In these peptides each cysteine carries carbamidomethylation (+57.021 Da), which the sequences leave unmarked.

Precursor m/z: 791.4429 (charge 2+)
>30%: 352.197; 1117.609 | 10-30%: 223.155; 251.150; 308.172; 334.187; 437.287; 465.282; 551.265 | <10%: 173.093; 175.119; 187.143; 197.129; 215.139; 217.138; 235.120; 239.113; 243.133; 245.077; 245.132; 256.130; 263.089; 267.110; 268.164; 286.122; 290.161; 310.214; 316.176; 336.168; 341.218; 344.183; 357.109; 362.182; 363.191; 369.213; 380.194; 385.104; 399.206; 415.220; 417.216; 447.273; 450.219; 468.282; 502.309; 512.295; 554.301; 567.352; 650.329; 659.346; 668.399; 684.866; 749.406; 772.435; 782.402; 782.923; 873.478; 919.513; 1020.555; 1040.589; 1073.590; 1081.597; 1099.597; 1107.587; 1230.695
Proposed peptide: ITHIPTGIVVTSSEK
Probability: 99%
Modified residues: none; Elemental formula: C70H120N18O23; Monoisotopic mass: 1580.8774 Da; Error: -3.9 ppm; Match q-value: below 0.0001; Protein: Peptide chain release factor 2 (prfB, Q5LQA8); Taxon: Ruegeria pomeroyi; Precursor neutral mass: 1580.871 Da; Order not shown by the fragments: I1-T2, G7-I8, S13-K15
Peak labels:
| m/z | ion |
|---|---|
| 363.191 | y3 |
| 450.219 | y4 |
| 551.265 | y5 |
| 650.329 | y6 |
| 749.406 | y7 |
| 919.513 | y9 |
| 1020.555 | y10 |
| 1117.609 | y11 |
| 1230.695 | y12 |
| 215.139 | b2 |
| 352.197 | b3 |
| 465.282 | b4 |
| 1099.597 | y11-H2O |
| 197.129 | b2-H2O |
| 334.187 | b3-H2O |
| 447.273 | b4-H2O |
| 187.143 | a2 |
| 437.287 | a4 |
| 223.155 | internal HI-CO |
| 239.113 | internal TH |
| 251.150 | internal HI |
| 256.130 | internal PTG |
| 369.213 | internal IPTG |
| 468.282 | internal PTGIV |
| 567.352 | internal PTGIVV |

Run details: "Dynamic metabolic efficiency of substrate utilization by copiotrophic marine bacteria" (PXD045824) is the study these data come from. The study's record names Alteromonas macleodii and Ruegeria pomeroyi DSS-3. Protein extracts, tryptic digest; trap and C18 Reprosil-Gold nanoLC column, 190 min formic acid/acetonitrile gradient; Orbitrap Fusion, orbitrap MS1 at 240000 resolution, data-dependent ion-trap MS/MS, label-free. Recorded for this sample: strain: DSS-3; material: cells; medium: acetate. Enzymatic digestion was performed using trypsin. These spectra were measured on Orbitrap Fusion.